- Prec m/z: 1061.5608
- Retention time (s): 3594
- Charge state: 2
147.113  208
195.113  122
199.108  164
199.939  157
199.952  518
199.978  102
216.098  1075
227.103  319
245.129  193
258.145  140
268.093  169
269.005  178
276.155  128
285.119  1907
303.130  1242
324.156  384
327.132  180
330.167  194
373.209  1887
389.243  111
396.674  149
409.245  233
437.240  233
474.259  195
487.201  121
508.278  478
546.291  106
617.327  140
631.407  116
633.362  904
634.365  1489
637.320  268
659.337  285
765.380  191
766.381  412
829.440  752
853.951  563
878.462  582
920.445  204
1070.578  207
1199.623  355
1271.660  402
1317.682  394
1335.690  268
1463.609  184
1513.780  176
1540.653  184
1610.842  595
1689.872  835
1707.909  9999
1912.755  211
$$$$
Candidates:
1. TNSLPPELAEQIGLNATPEK (near certain, 99%)
Molecular formula: C92H152N24O33 | Calculated monoisotopic mass: 2121.0954 Da | Neutral mass: 2121.107 Da
Annotation: 285.119 = b3-H2O, 373.209 = y3, 303.130 = b3, 216.098 = b2, 1689.872 = y16-NH3, 829.440 = y8, 853.951 = y16²⁺, 508.278 = internal PPELA, 324.156 = internal PPE, 1199.623 = y11, 659.337 = y6, 637.320 = internal PPELAE, 437.240 = internal LPPE, 147.113 = y1, 1070.578 = y10, 474.259 = y4, 258.145 = y2-H2O, 276.155 = y2

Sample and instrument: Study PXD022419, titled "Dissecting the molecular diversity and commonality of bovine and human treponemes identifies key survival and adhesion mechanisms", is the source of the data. Sample details: organism: Treponema phagedenis; material: cell pellet. Digestion enzyme: trypsin. Mass spectrometer: Q Exactive.